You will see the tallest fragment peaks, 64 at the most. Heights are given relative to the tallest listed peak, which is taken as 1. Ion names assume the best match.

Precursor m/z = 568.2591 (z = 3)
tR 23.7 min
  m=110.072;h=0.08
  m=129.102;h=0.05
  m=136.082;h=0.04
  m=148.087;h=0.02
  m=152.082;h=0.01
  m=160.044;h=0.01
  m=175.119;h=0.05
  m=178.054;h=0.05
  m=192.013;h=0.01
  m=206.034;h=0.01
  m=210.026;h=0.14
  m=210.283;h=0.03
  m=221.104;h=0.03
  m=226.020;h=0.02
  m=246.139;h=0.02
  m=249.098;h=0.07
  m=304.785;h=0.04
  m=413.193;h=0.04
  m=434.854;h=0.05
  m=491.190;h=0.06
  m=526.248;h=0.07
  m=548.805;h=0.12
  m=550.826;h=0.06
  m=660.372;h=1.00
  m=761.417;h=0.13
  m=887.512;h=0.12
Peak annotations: y1 +R at 175.119, y6 at 660.372, y7 +T at 761.417, b2-NH3 at 249.098, imm. H at 110.072
Peptide call: QHC(+57.02)EYSHTPTSLSR
Confidence: tentative, 60%
Observed mass: 1701.755 Da

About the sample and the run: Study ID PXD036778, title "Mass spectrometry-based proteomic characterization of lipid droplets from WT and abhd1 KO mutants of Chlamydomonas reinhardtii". Sample species: Chlamydomonas reinhardtii. The enzyme used for digestion was trypsin. Acquisition was done on Q Exactive HF.